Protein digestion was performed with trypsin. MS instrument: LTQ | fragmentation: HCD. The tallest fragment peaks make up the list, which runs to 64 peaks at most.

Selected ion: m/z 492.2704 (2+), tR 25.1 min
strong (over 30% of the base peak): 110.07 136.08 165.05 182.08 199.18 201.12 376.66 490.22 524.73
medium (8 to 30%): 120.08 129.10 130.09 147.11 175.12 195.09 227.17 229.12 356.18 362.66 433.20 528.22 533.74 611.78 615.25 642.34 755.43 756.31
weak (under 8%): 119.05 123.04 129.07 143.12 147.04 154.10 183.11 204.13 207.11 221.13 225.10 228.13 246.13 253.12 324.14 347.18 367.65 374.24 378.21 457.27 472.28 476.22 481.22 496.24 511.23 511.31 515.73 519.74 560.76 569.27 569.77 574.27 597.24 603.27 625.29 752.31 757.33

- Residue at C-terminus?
  Lysine, i.e. K.

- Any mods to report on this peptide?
  Modifications to report: none.

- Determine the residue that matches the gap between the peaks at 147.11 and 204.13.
  The distance between the peaks is 57.02, which fits the residue mass of glycine (G), 57.02.

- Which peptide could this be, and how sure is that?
  DLIMHGLGK
How sure: 0.99
Competing matches: none found

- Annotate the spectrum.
  147.11 -> y1; 204.13 -> y2; 374.24 -> y4; 642.34 -> y6; 755.43 -> y7; 378.21 -> y7 2+; 229.12 -> b2; 129.10 -> y1-H2O; 130.09 -> y1-NH3; 201.12 -> a2; 110.07 -> H immonium

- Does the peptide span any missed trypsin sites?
  No missed cleavages.

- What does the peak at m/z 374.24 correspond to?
  The signal at m/z 374.24 corresponds to y4, namely the last 4 residues (GLGK), charge 1+.